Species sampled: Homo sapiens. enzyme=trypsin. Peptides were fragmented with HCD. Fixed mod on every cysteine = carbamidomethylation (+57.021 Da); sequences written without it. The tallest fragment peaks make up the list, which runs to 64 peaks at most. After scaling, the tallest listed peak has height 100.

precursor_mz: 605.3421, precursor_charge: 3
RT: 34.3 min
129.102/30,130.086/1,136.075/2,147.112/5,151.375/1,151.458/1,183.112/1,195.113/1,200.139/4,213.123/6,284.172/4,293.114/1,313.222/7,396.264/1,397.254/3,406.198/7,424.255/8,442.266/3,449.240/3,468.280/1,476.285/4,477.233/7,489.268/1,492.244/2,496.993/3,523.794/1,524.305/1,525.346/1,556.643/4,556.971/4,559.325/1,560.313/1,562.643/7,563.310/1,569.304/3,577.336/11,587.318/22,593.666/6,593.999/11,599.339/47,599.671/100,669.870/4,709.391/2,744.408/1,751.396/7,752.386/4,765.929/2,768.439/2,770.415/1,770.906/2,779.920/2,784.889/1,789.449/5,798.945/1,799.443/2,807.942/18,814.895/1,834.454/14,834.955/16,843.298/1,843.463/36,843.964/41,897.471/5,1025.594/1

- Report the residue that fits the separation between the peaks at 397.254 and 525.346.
  The spacing of 128.092 matches lysine (K), whose residue mass is 128.095.

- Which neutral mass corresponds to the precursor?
  1813.004 Da, where the mass equals 3 times (m/z − 1.00728).

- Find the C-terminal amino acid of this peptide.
  K = lysine.

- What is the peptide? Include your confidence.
  KALYEALKENEKLHK
Conf.: 99%

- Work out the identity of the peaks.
    129.102 y1-H2O+
  130.086 y1-NH3+
  136.075 imm. Y
  147.112 y1+
  183.112 b2-NH3+
  200.139 b2+
  284.172 y2+
  293.114 internal-YE
  313.222 b3+
  397.254 y3+
  406.198 internal-LYE
  442.266 internal-EALK
  449.240 y7++
  476.285 b4+
  477.233 internal-ALYE
  523.794 b9++
  525.346 y4+
  562.643 y14+++
  587.318 b5-H2O+
  599.339 parent-H2O+++
  599.671 parent-NH3+++
  669.870 y11++
  709.391 b12++
  751.396 y12++
  765.929 b13++
  768.439 y6+
  789.449 b7+
  798.945 y13-H2O++
  799.443 y13-NH3++
  807.942 y13++
  834.454 b14++
  834.955 y14-NH3++
  843.463 y14++
  843.964 y14++ 13C
  897.471 y7+